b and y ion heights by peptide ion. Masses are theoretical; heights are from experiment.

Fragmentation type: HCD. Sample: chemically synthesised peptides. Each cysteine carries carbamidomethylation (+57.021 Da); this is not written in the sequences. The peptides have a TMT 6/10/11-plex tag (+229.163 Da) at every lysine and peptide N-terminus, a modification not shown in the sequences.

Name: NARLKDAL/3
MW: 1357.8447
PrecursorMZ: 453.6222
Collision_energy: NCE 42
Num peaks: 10
132.102 29 y1
203.139 12 y2
286.179 44 b3++
344.213 100 b1
415.250 87 b2
508.327 13 y7++
571.351 12 b3
675.424 27 y4
684.435 37 b4
788.508 17 y5

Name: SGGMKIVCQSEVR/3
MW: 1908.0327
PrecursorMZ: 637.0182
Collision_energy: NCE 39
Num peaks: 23
175.119 63 y1
274.187 100 y2
317.202 12 b1
374.224 5 b2
403.230 5 y3
431.245 10 b3
460.275 46 b5++
490.262 5 y4
516.817 49 b6++
562.286 7 b4
566.352 49 b7++
618.321 7 y5
646.367 24 b8++
674.384 5 y9++
710.396 17 b9++
739.905 10 y10++
753.912 22 b10++
768.415 2 y11++
778.351 17 y6
796.926 10 y12++
818.434 27 b11++
867.968 12 b12++
990.504 7 y8

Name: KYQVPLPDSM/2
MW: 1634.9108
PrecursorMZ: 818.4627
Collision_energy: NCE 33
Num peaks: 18
150.058 5 y1
237.090 13 y2
352.117 5 y3
449.170 95 y4
537.839 30 b5++
562.254 5 y5
587.428 13 b1
594.381 100 b6++
642.908 1 b7++
659.307 16 y6
700.421 33 b8++
743.937 7 b9++
750.491 7 b2
758.375 1 y7
878.550 29 b3
977.618 40 b4
1074.671 3 b5
1187.755 24 b6